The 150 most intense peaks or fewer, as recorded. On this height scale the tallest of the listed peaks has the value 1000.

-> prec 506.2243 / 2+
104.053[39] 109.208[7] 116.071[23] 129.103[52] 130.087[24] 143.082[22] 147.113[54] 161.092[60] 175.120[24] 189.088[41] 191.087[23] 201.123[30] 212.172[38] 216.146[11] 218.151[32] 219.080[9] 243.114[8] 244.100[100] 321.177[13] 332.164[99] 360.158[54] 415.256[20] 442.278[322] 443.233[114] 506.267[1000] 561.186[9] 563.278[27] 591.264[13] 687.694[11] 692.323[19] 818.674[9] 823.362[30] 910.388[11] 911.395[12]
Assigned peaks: 147.113 y1, 321.177 y3, 563.278 y5, 692.323 y6, 823.362 y7, 910.388 y8, 189.088 b2, 129.103 y1-18, 130.087 y1-17, 161.092 a2, 104.053 imm M, 911.395 y8 13C
Peptide call: TSMENQSSK 0.99
Chemical formula: C38H66N12O18S; Precursor error: +0.2 ppm; Intensity explained: 16%; Bonds covered: 6 of 8; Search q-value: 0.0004; Source protein: Uncharacterized protein YaaR (yaaR, P37539); Protein positions: 30-38; Precursor neutral mass: 1010.434 Da; Residues the ladder does not order: N5-Q6

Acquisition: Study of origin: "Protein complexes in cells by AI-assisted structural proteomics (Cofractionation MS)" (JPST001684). Taxonomy: Bacillus subtilis subsp. subtilis str. 168. Sample details: strain: 168. Protease used: trypsin. Instrument = Q Exactive.